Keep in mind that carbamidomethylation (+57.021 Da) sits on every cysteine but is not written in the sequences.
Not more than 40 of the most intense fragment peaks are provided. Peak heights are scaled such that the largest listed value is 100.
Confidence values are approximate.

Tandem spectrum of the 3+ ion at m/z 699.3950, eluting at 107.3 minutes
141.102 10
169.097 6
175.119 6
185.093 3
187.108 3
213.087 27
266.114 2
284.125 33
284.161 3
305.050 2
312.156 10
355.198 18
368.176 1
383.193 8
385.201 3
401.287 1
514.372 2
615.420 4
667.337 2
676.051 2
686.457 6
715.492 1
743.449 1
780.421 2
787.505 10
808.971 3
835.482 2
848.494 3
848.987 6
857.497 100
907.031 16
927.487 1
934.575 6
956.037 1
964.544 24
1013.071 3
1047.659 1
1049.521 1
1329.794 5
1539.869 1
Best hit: APDVPMRPGQLFTATLLLR (0.99)
Modified residues: none | Molecular formula: C95H158N26O25S | Monoisotopic mass: 2095.1612 Da | Cleavages seen: 15 of 18 | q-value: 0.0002 | From protein: Transmembrane protein 132A (Tmem132a, Q922P8) | Precursor neutral mass: 2095.163 Da
Fragment annotation: a2 141.102, b2 169.097, y1 175.119, int PD-CO 185.093, int PD 213.087, b3-H2O 266.114, b3 284.125, int PDV 312.156, a4 355.198, b4 383.193, int PMR 385.201, y3 401.287, y4 514.372, y5 615.420, int PMRPGQ 667.337, y6 686.457, y13 2+ 743.449, y7 787.505, y14 2+ 808.971, y15-H2O 2+ 848.494, y15-NH3 2+ 848.987, y15 2+ 857.497, y16 2+ 907.031, y8 934.575, y17-NH3 2+ 956.037, y17 2+ 964.544, y18 2+ 1013.071, y9 1047.659, b10 1049.521, y12 1329.794

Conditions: The sample was obtained from Mus musculus. 5 µL CSF digested with LysC/trypsin in ammonium bicarbonate with deoxycholate, reduced and alkylated, STAGE-tip C18 desalting; EASY-nLC 1000, 120 min gradient, Q Exactive HF, DDA and DIA; label-free quantification. Sample details: material: cerebrospinal fluid. Proteolytic enzyme: trypsin. Instrument and fragmentation method: Q Exactive HF, HCD.